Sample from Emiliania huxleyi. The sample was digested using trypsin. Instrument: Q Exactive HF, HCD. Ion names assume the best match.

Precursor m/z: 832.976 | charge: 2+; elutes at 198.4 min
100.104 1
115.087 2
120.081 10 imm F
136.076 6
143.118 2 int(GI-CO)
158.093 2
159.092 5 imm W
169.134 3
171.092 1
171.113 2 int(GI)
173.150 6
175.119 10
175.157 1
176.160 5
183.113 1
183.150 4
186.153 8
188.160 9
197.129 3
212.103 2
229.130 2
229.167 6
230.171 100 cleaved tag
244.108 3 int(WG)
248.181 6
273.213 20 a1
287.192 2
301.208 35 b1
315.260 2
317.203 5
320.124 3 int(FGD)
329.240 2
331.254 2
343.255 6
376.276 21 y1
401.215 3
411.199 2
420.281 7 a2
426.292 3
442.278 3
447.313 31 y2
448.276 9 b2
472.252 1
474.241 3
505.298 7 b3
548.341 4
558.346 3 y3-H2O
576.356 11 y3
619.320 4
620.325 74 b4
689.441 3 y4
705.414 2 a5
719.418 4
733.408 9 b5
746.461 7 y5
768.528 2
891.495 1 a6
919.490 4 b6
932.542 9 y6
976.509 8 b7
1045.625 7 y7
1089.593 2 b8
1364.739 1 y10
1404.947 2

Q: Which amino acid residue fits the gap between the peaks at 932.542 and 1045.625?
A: Observed difference: 113.083. Matching residue: leucine or isoleucine (L/I). Residue mass: 113.084.

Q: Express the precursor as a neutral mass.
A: 1663.937 Da, i.e. (m/z − 1.00728) × 2.

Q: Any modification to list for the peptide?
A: Yes, list a TMT 6/10/11-plex tag on the N-terminus and a TMT 6/10/11-plex tag on K11.

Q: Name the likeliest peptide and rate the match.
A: [TMT6plex]-AFGDIWGIEAK[TMT6plex], secure, 99%

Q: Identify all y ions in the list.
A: y1, y2, y3, y4, y5, y6, y7 and y10.

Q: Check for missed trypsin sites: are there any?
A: No missed cleavages.

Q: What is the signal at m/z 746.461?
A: m/z 746.461 represents y5, namely the last 5 residues (GIEAK), charge 1+.

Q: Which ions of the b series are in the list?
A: b1, b2, b3, b4, b5, b6, b7 and b8.